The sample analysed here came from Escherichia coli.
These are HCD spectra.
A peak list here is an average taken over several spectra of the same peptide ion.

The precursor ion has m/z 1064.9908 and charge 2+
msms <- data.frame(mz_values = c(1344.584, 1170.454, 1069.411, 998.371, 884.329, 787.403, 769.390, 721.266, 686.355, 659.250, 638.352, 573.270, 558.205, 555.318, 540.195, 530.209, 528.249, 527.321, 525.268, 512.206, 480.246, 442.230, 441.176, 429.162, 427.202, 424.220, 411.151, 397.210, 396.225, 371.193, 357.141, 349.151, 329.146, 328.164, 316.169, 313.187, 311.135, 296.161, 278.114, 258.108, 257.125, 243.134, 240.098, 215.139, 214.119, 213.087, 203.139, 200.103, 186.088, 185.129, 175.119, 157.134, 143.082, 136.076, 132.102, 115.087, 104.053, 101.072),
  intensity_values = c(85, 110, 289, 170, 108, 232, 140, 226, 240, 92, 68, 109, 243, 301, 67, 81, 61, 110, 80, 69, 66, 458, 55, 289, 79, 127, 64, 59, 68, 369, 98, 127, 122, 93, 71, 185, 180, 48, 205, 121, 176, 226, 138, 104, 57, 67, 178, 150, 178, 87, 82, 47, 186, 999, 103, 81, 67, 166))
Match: LEQALMTPDTDEYYNAAAL (confidence 99%)
Mods: none
Chemical formula: C93H141N21O34S
Monoisotopic mass: 2127.9671 Da
Peak labels: 101.07: immonium Q, 104.05: immonium M, 115.09: internal AA-CO, 132.10: y1+, 136.08: immonium Y, 143.08: internal AA, 185.13: y2-H2O+, 186.09: internal NA, 200.10: internal QA, 203.14: y2+, 213.09: internal PD, 214.12: internal AAA, 215.14: a2+, 240.10: internal EQ-H2O, 243.13: b2+, 257.13: internal NAA, 258.11: internal EQ, 278.11: internal YN, 311.14: internal EQA-H2O, 313.19: internal QAL, 316.17: internal ALM, 328.16: internal NAAA, 329.15: internal EQA, 349.15: internal YNA, 371.19: b3+, 424.22: b4-H2O+, 429.16: internal PDTD, 441.18: internal YYN, 442.23: b4+, 527.32: a5+, 555.32: b5+, 558.21: internal PDTDE, 686.36: b6+, 721.27: internal PDTDEY, 769.39: b7-H2O+, 787.40: b7+